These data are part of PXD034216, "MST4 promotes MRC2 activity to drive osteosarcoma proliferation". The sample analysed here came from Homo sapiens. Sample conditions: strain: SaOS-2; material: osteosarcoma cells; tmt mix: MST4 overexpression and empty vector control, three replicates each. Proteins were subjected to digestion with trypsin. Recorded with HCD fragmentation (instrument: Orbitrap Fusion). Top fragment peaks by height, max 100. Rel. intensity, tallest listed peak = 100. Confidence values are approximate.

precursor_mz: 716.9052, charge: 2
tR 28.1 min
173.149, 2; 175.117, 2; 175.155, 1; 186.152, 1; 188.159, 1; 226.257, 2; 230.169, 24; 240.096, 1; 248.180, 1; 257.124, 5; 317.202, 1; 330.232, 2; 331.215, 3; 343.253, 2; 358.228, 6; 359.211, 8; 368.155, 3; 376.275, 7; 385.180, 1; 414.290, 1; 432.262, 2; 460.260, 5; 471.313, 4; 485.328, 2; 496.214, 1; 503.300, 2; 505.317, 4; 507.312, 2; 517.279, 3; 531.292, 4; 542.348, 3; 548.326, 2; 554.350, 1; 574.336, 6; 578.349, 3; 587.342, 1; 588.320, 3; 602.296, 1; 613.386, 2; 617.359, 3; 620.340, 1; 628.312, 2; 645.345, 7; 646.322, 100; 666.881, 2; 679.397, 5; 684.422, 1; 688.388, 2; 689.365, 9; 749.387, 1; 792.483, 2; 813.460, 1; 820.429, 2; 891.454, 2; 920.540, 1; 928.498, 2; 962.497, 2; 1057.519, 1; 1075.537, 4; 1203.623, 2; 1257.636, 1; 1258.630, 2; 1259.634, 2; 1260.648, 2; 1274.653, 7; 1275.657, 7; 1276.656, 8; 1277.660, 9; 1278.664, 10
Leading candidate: [+229.1629]-QLAAAEDEK[+229.1629]
Reliability: very likely, 90%
Elemental formula: C56[13C]8H107N13[15N]2O21
Monoisotopic mass: 1431.7975 Da
Error: -1.2 ppm
Intensity explained: 20%
Observed mass: 1431.796 Da
What each peak is: cleaved tag = 230.169, y_1 = 376.275, b_1 = 358.228, y_2 = 505.317, b_2 = 471.313, b_3 = 542.348, y_6 = 891.454, y_7 = 962.497, b_4 = 613.386, b_7 = 928.498, a_1 = 330.232, y_5 = 820.429, b_5 = 684.422, b_6 = 813.460, y_4 = 749.387, y_3 = 620.340